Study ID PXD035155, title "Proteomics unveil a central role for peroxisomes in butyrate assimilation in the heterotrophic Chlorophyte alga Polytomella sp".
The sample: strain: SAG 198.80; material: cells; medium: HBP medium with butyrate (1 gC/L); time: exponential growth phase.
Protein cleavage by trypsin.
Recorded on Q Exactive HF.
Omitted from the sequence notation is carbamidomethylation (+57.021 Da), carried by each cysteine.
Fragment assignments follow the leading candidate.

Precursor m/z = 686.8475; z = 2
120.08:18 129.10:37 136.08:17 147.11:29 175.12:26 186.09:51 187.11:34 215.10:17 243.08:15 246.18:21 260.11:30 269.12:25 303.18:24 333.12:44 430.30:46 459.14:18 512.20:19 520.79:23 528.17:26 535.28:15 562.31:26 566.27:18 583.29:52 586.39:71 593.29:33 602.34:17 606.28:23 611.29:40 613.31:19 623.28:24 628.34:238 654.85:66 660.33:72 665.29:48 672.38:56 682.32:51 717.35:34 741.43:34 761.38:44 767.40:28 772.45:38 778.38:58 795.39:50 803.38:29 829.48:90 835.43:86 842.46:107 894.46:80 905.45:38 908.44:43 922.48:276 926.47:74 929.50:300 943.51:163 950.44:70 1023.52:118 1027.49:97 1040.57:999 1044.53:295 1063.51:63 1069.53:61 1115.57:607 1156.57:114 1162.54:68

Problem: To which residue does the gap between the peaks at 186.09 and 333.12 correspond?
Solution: The spacing of 147.03 matches methionine (M) with oxidation, whose residue mass is 147.04.

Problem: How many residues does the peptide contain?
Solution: A total of 14 residues.

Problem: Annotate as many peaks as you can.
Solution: y1 +K = 147.11 | y2 +V = 246.18 | y4 +AL = 430.30 | y6 +GV = 586.39 | y8 +GE = 772.45 | y9 +G = 829.48 | y10 +N = 943.51 | y11 +P = 1040.57 | y11++ = 520.79 | b2 +AN = 186.09 | b3 +M(ox) = 333.12 | y1-H2O = 129.10 | b3-CH4SO = 269.12 | b12-CH4SO = 1063.51 | prec-CH4SO++ = 654.85

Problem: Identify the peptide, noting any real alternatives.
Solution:
1. ANM(ox)PNGGEGVALVK (99%)
Looks chimeric with: MQADSTLPVEQR/2 at m/z 687.84, with y1 = 175.12 | b2 = 260.11 | y2 = 303.18 | y5 = 628.34 | y6 = 741.43 | y8 = 929.50 | y9 = 1044.53 | y10 = 1115.57